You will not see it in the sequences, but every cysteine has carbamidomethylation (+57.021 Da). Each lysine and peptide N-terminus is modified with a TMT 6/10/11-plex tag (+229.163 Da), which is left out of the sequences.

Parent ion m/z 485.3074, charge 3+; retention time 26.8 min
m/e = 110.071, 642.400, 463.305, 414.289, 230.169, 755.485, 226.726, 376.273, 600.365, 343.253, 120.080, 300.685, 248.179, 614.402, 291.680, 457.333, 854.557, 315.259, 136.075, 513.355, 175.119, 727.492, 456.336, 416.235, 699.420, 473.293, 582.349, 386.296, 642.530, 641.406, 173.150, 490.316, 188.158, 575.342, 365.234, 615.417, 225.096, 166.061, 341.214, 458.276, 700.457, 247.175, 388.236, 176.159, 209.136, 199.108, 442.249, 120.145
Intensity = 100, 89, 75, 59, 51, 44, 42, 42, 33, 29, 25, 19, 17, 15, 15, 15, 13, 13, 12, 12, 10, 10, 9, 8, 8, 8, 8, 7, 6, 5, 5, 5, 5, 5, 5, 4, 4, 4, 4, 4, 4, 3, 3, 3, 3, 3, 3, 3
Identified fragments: y1 +K 376.27; y2 +S 463.31; y3 +H 600.37; y3^2+ 300.69; b1 +I 343.25; b2 +L 456.34; b3 +G 513.36; b4 +E 642.40; b5 +I 755.49; b6 +V 854.56; y3-H2O 582.35; y3-H2O^2+ 291.68; y4-H2O^2+ 341.21; a1 315.26; a4 614.40; a5 727.49; int. HS 225.10; H immonium 110.07; intact tag 230.17
Shortlist:
  ILGEIVHSK [secure, 99%]
Calculated monoisotopic mass: 1452.9070 Da
Mass error: -4.5 ppm
Share of listed intensity explained: 67%
Cleavages seen: 8 of 8
Neutral mass: 1452.900 Da

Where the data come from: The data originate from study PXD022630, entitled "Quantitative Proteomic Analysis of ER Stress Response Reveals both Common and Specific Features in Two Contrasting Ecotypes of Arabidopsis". Derived from Arabidopsis thaliana. Whole 9-day-old seedlings treated 12 h with 5 µg/mL tunicamycin or untreated; urea lysis, TCA precipitation, trypsin digestion, TMT labelling, high-pH reverse-phase fractionation, nanoLC-MS/MS on Q Exactive Plus. Sample conditions: material: whole seedlings. Digestion of the proteins employed trypsin. The technique used to fragment the peptides was HCD.